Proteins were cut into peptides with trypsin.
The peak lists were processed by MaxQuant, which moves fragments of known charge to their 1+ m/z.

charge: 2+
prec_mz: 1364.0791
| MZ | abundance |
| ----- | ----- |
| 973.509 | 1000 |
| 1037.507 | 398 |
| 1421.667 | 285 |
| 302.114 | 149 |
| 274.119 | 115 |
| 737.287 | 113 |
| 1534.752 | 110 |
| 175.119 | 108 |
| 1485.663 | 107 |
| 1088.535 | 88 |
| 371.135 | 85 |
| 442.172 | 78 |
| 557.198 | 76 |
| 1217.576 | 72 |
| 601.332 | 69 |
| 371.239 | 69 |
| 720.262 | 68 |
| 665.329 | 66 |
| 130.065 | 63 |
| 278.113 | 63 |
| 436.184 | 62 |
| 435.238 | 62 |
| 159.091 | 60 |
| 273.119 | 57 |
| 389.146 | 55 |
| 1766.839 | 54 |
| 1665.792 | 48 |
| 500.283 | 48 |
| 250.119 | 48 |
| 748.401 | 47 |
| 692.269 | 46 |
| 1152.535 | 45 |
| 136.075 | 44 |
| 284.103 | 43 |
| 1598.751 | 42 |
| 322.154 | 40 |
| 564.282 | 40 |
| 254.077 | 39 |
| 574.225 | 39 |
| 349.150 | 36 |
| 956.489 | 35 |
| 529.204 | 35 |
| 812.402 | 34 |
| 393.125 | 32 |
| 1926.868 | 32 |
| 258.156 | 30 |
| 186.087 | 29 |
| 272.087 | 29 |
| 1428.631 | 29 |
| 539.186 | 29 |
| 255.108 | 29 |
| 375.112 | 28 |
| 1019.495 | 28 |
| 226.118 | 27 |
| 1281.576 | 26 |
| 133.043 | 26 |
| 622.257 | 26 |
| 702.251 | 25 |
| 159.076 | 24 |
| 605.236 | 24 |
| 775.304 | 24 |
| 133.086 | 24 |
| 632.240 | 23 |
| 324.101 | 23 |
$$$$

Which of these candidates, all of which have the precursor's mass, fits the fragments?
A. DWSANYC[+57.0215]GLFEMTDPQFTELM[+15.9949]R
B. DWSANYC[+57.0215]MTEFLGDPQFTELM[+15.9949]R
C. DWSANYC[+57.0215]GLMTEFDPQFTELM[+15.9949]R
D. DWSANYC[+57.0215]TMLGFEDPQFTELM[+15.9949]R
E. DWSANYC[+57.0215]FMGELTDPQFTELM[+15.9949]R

Candidate D, DWSANYC[+57.0215]TMLGFEDPQFTELM[+15.9949]R.

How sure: 99%
Ions assigned: 133.04: Imm-C(cam), 136.08: Imm-Y, 159.08: internal-SA, 159.09: Imm-W, 175.12: y1, 186.09: internal-AN, 226.12: internal-PQ, 250.12: internal-NY-CO, 255.11: internal-SAN-H2O, 258.16: y2-CH4SO, 273.12: internal-SAN, 274.12: a2, 278.11: internal-NY, 284.10: b2-H2O, 302.11: b2, 322.15: y2, 324.10: internal-YC[+57.0215], 349.15: internal-ANY, 371.14: b3-H2O, 371.24: y3-CH4SO, 389.15: b3, 393.13: internal-C[+57.0215]TM, 435.24: y3, 436.18: internal-SANY, 442.17: b4-H2O, 500.28: y4-CH4SO, 557.20: b5-NH3, 564.28: y4, 574.23: b5, 601.33: y5-CH4SO, 665.33: y5, 720.26: b6-NH3, 737.29: b6, 748.40: y6-CH4SO, 812.40: y6, 973.51: y8-CH4SO, 1019.50: y8-H2O, 1037.51: y8, 1088.54: y9-CH4SO, 1152.54: y9, 1217.58: y10-CH4SO, 1281.58: y10, 1421.67: y12-CH4SO, 1485.66: y12, 1534.75: y13-CH4SO, 1598.75: y13, 1665.79: y14-CH4SO, 1766.84: y15-CH4SO, 1926.87: y16-CH4SO